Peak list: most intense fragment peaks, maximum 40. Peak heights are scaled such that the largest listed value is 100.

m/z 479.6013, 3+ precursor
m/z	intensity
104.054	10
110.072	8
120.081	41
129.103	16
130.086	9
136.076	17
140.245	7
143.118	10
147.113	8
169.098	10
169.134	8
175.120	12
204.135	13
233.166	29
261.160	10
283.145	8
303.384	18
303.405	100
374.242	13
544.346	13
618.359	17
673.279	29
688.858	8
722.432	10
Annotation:
147.113 → y1
204.135 → y2
544.346 → y6
261.160 → b2
374.242 → b3
129.103 → y1-H2O
130.086 → y1-NH3
233.166 → a2
104.054 → imm(M)
120.081 → imm(F)
ID: FLLDMATTAVAVGK
Confidence in the match: 0.90
Theoretical neutral mass: 1435.7745 Da; Mass error: +5.3 ppm; Bonds covered: 5 of 13; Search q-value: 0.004

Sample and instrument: Sample: Drosophila melanogaster. Proteins were digested with trypsin. The data were collected using HCD fragmentation.